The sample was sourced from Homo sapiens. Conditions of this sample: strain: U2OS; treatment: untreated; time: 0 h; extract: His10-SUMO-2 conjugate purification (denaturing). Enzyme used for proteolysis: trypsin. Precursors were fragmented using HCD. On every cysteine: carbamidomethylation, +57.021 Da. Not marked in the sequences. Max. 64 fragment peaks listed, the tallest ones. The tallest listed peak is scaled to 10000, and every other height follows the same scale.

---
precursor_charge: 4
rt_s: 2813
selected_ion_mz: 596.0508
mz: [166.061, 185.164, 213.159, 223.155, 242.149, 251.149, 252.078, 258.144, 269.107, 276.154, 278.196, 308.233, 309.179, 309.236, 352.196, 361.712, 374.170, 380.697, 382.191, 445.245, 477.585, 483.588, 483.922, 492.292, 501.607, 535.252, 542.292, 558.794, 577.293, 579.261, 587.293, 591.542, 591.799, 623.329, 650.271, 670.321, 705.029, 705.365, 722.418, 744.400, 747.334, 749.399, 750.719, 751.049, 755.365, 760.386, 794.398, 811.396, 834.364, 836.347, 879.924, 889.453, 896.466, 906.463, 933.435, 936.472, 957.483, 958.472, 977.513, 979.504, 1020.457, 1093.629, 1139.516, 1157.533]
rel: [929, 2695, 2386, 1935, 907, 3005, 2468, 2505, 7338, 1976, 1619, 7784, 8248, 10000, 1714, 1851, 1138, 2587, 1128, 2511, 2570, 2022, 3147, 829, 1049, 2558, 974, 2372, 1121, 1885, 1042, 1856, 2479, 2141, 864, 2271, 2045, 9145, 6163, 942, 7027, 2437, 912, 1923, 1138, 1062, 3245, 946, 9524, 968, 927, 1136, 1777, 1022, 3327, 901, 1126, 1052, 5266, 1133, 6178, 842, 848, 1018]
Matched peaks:
m/z 276.154: y2+
m/z 535.252: y4+
m/z 650.271: y5+
m/z 747.334: y6+
m/z 374.170: y6++
m/z 834.364: y7+
m/z 933.435: y8+
m/z 1020.457: y9+
m/z 1157.533: y10+
m/z 579.261: y10++
m/z 811.396: y14++
m/z 879.924: y15++
m/z 936.472: y16++
m/z 705.029: y18+++
m/z 750.719: y19+++
m/z 269.107: b2+
m/z 382.191: b3+
m/z 623.329: b5+
m/z 760.386: b6+
m/z 380.697: b6++
m/z 483.588: b12+++
m/z 258.144: y2-H2O+
m/z 1139.516: y10-H2O+
m/z 957.483: b8-NH3+
m/z 591.542: p-H2O++++
m/z 591.799: p-NH3++++
m/z 794.398: p+++
m/z 352.196: int. HLT
m/z 492.292: int. HLQL
m/z 483.922: b12+++ 13C
m/z 751.049: y19+++ 13C
Assignment: MHLQLHLTHLHSVSPDCVEK
Match confidence: near certain, 99%
Elemental formula: C103H165N31O30S2 | Precursor error: -1.6 ppm | Bonds covered: 14 of 19 | Species: Homo sapiens | Observed mass: 2380.174 Da | Residues whose order the peaks leave open: L7-L10, C17-V18, E19-K20